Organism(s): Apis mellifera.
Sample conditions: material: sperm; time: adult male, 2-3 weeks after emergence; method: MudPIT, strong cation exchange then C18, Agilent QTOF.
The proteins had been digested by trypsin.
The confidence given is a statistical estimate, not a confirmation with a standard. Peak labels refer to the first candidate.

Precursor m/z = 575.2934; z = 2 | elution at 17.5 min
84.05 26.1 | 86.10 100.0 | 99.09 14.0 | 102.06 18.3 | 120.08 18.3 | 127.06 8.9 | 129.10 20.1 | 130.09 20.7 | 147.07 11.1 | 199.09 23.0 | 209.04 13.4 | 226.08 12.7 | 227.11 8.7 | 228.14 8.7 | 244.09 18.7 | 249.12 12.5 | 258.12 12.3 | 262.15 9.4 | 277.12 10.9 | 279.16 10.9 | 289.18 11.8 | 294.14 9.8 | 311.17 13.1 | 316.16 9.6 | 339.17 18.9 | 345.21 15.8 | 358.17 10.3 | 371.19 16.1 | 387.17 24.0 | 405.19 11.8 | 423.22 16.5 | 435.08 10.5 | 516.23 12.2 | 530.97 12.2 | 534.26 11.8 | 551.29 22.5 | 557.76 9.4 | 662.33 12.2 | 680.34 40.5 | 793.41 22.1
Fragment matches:
86.10  imm L/I
680.34  y5
84.05  imm E-H2O
387.17  internal-EQF-H2O
551.29  y4
793.41  y6
129.10  y1-H2O
339.17  b3-H2O
244.09  b2
102.06  a1
120.08  imm F
423.22  y3
371.19  internal-IEQ
226.08  b2-H2O
662.33  y5-H2O
405.19  internal-EQF
534.26  y4-NH3
277.12  internal-FE
228.14  internal-NL
Proposed peptide: ENLIEQFEK [very strong]
Mods: none | Theoretical neutral mass: 1148.5714 Da | Intensity explained: 62% | Bond coverage: 5 of 8 | Protein: 4-aminobutyrate aminotransferase, mitochondrial isoform X2 (412177, A0A7M7R9N0) | Protein positions: 266-274 | Protein's organism: Apis mellifera | Measured neutral mass: 1148.572 Da | Residues the ladder does not order: E1-N2, F7-K9